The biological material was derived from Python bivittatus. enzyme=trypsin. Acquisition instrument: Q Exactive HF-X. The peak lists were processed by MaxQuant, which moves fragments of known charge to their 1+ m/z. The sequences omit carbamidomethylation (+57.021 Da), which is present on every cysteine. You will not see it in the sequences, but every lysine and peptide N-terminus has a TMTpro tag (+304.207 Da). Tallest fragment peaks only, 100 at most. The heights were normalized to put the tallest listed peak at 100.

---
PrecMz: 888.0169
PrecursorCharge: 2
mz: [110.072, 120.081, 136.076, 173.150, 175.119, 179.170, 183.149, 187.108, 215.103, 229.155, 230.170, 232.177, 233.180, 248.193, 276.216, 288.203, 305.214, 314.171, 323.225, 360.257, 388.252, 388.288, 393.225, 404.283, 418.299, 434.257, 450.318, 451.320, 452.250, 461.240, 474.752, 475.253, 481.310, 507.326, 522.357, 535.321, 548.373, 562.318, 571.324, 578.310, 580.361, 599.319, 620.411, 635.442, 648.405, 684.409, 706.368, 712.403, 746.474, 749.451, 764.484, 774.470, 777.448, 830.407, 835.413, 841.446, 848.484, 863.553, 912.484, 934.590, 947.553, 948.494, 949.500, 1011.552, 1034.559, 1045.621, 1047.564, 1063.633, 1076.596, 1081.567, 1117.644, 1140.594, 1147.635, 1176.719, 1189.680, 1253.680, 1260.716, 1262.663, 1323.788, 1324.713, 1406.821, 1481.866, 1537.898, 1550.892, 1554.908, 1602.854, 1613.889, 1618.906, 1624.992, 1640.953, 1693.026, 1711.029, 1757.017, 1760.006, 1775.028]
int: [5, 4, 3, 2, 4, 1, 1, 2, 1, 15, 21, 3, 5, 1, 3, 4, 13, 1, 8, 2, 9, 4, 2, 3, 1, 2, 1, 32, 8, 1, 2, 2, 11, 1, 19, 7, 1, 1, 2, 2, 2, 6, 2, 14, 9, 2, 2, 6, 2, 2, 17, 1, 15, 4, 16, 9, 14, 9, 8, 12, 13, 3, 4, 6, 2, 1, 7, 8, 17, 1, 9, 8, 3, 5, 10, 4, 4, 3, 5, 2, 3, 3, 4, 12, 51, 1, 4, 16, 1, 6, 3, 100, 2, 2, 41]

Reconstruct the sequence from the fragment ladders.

Precursor (2+) at m/z 888.0169: neutral mass 1774.019 Da.

Here is the y series, read from the C-terminus and starting from water plus a proton (19.018):
y1 451.320: +432.302 = K(+304.21)
y2 522.357: +71.037 = A
y3 635.442: +113.085 = L/I
y4 764.484: +129.042 = E
y5 863.553: +99.069 = V
y6 934.590: +71.037 = A
y7 1063.633: +129.043 = E
y8 1176.719: +113.086 = L/I
y9 1323.788: +147.069 = F
MH+ - last y ion: 451.24 = M(+15.99) with the terminal +304.21

From the N-terminus, the b series, with one proton (1.007) as its origin:
b1 452.250: +451.243 = M(+15.99) with the terminal +304.21
b2 599.319: +147.069 = F
b3 712.403: +113.084 = L/I
b4 841.446: +129.043 = E
b5 912.484: +71.038 = A
b6 1011.552: +99.068 = V
b7 1140.594: +129.042 = E
b8 1253.680: +113.086 = L/I
b9 1324.713: +71.033 = A
What remains between the final b ion and the whole peptide (MH+, less water)? 432.30 = K(+304.21)

The peptide M[Oxidation]FLEAVELAK is the match, with a theoretical mass of 1774.020 Da. The mass differences alone cannot distinguish L from I.

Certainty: firm, 99%
Identified fragments:
- 451.320: y1
- 522.357: y2
- 635.442: y3
- 764.484: y4
- 863.553: y5
- 934.590: y6
- 1063.633: y7
- 1176.719: y8
- 1323.788: y9
- 452.250: b1
- 599.319: b2
- 712.403: b3
- 841.446: b4
- 912.484: b5
- 1011.552: b6
- 1140.594: b7
- 1253.680: b8
- 1324.713: b9
- 746.474: y4-H2O
- 1045.621: y7-H2O
- 535.321: b2-CH4SO
- 648.405: b3-CH4SO
- 777.448: b4-CH4SO
- 848.484: b5-CH4SO
- 947.553: b6-CH4SO
- 1076.596: b7-CH4SO
- 1189.680: b8-CH4SO
- 1260.716: b9-CH4SO
- 571.324: a2
- 684.409: a3
- 1775.028: precursor
- 314.171: internal LEA
- 461.240: internal FLEA
- 120.081: F immonium
- 305.214: cleaved tag